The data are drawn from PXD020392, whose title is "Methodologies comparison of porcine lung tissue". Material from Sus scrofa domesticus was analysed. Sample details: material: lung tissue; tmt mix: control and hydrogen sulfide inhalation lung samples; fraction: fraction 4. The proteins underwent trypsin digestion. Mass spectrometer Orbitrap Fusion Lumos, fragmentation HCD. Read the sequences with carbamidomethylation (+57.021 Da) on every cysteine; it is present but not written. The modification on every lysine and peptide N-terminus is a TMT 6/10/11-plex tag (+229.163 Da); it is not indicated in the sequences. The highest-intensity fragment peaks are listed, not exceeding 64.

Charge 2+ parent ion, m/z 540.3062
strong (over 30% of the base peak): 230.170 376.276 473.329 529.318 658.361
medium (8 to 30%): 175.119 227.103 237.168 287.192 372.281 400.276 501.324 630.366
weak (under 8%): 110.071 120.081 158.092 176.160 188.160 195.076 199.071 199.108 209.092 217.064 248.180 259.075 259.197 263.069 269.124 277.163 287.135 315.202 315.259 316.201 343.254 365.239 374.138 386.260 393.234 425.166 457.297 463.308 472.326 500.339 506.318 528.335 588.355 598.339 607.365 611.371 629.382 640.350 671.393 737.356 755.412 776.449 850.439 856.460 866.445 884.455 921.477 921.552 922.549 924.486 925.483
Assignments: 175.119 y1, 737.356 y6, 343.254 b1, 457.297 b2, 528.335 b3, 629.382 b4, 776.449 b5, 158.092 y1-NH3, 287.135 y2-NH3, 611.371 b4-H2O, 315.259 a1, 500.339 a3, 120.081 imm. F, 230.170 cleaved tag
Rank 1: INATFER 0.90
Modifications: only the fixed ones
Formula: C45[13C]4H79N12[15N]O14
Monoisotopic mass: 1078.5974 Da
Matched intensity: 19%
Cleavages seen: 6 of 6
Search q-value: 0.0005
Order taken from the database: none
Probable second peptide in the scan: GLEEPEM(+15.99)DPK/3 at m/z 540.28, with 376.276 y1, 400.276 b2, 473.329 y2, 529.318 b3, 588.355 y3, 658.361 b4, 755.412 b5, 884.455 b6